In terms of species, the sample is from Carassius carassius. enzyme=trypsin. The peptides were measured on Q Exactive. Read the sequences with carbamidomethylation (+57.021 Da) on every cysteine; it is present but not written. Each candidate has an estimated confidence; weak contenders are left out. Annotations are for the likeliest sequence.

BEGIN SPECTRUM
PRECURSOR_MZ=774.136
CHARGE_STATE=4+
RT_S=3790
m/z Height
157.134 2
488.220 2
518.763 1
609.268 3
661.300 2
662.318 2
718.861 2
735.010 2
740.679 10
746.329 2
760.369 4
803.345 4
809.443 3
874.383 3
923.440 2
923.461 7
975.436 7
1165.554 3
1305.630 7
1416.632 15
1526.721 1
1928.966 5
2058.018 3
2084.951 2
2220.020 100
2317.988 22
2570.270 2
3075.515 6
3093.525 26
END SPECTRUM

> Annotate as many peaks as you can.
609.268 [y5] | 746.329 [y6] | 803.345 [y7] | 874.383 [y8] | 975.436 [y9] | 488.220 [y9(2+)] | 1416.632 [y13] | 1928.966 [y18] | 2058.018 [y19] | 2570.270 [y23] | 661.300 [b6] | 760.369 [b7] | 923.440 [b8] | 518.763 [b9(2+)] | 1165.554 [b10] | 662.318 [b12(2+)] | 718.861 [b13(2+)] | 1526.721 [y14-H2O] | 1305.630 [b12-H2O] | 157.134 [a2] | 3093.525 [parent]

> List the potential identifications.
ALSDHHVYLEGTLLKPNMVTAGHSCSQK (99%)

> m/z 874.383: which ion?
The peak at m/z 874.383 belongs to y8, i.e. the last 8 residues (AGHSCSQK), charge 1+.

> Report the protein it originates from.
Fructose-bisphosphate aldolase (LOC113050324, A0A6P6KAP6, Carassius auratus), residues 216 to 243; it is shared, with other genes numbering 2.

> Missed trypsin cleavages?
It has none.